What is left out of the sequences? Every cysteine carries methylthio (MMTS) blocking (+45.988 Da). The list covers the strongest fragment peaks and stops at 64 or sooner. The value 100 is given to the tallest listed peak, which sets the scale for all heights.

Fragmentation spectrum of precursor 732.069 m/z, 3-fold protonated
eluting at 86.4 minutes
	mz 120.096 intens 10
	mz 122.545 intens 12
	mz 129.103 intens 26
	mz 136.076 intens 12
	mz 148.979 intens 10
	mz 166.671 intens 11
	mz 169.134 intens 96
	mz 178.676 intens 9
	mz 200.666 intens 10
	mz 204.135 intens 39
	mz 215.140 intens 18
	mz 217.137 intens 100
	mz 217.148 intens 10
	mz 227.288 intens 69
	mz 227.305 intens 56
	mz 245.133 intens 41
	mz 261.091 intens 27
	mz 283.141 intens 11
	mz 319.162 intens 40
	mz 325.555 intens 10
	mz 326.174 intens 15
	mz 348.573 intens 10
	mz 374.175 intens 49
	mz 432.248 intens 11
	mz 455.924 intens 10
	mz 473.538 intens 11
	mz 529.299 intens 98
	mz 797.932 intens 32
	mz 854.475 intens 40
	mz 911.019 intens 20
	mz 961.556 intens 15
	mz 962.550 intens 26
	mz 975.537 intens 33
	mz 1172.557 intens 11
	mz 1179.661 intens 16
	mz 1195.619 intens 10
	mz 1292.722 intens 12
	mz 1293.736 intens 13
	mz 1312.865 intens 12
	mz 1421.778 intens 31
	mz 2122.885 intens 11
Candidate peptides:
#1 LMEIINQRPTIIQDPLDGK [90%]
Theoretical neutral mass: 2193.1827 Da | Share of listed intensity explained: 53% | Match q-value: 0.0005 | Measured neutral mass: 2193.185 Da | Order not shown by the fragments: L1-M2, N6-D14, G18-K19
Annotated peaks:
	mz 120.096 intens 10 = ?
	mz 122.545 intens 12 = ?
	mz 129.103 intens 26 = y1-H2O+
	mz 136.076 intens 12 = ?
	mz 148.979 intens 10 = ?
	mz 166.671 intens 11 = ?
	mz 169.134 intens 96 = ?
	mz 178.676 intens 9 = ?
	mz 200.666 intens 10 = ?
	mz 204.135 intens 39 = y2+
	mz 215.140 intens 18 = int TI
	mz 217.137 intens 100 = a2+
	mz 217.148 intens 10 = ?
	mz 227.288 intens 69 = ?
	mz 227.305 intens 56 = ?
	mz 245.133 intens 41 = b2+
	mz 261.091 intens 27 = int ME
	mz 283.141 intens 11 = ?
	mz 319.162 intens 40 = y3+
	mz 325.555 intens 10 = ?
	mz 326.174 intens 15 = int DPL
	mz 348.573 intens 10 = ?
	mz 374.175 intens 49 = b3+
	mz 432.248 intens 11 = y4+
	mz 455.924 intens 10 = ?
	mz 473.538 intens 11 = ?
	mz 529.299 intens 98 = y5+
	mz 797.932 intens 32 = y14++
	mz 854.475 intens 40 = y15++
	mz 911.019 intens 20 = y16++
	mz 961.556 intens 15 = ?
	mz 962.550 intens 26 = ?
	mz 975.537 intens 33 = y17++
	mz 1172.557 intens 11 = ?
	mz 1179.661 intens 16 = ?
	mz 1195.619 intens 10 = ?
	mz 1292.722 intens 12 = ?
	mz 1293.736 intens 13 = ?
	mz 1312.865 intens 12 = ?
	mz 1421.778 intens 31 = ?
	mz 2122.885 intens 11 = ?

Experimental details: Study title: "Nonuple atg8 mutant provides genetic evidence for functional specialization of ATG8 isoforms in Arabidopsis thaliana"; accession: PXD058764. Derived from Arabidopsis thaliana. The sample: strain: Col-0; material: seedlings, 7-day-old; extract: streptavidin pull-down of biotinylated proteins, on-bead trypsin digest. Proteins were cut into peptides with trypsin. MS instrument: Orbitrap Exploris 480 | fragmentation: HCD.